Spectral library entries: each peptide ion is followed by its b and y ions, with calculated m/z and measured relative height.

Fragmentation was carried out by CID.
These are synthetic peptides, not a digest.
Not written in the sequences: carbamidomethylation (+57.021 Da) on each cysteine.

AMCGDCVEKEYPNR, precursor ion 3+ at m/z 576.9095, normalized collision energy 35
1) 175.119,"3" <y1>
2) 203.085,"3" <b2>
3) 363.116,"4" <b3>
4) 386.215,"5" <y3>
5) 549.278,"2" <y4>
6) 590.725,"1" <b10++>
7) 597.782,"2" <y9++>
8) 655.296,"2" <y10++>
9) 672.257,"2" <b11++>
10) 683.806,"30" <y11++>
11) 763.822,"100" <y12++>

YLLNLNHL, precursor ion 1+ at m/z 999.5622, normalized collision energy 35
1) 383.204,"14" <y3>
2) 496.288,"9" <y4>
3) 504.282,"5" <b4>
4) 610.331,"20" <y5>
5) 617.366,"12" <b5>
6) 723.415,"26" <y6>
7) 731.409,"11" <b6>
8) 836.499,"2" <y7>
9) 868.468,"100" <b7>

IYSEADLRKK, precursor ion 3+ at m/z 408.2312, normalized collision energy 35
1) 147.113,"1" <y1>
2) 272.700,"25" <y4++>
3) 277.155,"18" <b2>
4) 365.732,"3" <y6++>
5) 430.253,"2" <y7++>
6) 473.769,"100" <y8++>
7) 474.743,"40" <b8++>
8) 538.790,"1" <b9++>
9) 555.301,"47" <y9++>
10) 679.293,"4" <b6>

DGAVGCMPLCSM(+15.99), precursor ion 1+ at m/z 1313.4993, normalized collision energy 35
1) 413.116,"5" <y3>
2) 526.200,"1" <y4>
3) 560.213,"10" <b6>
4) 623.253,"100" <y5>
5) 691.254,"8" <b7>
6) 754.293,"14" <y6>
7) 788.307,"2" <b8>
8) 901.391,"9" <b9>
9) 914.324,"3" <y7>
10) 971.345,"26" <y8>
11) 1061.421,"9" <b10>
12) 1070.414,"7" <y9>
13) 1141.451,"3" <y10>
14) 1148.453,"7" <b11>
15) 1198.472,"1" <y11>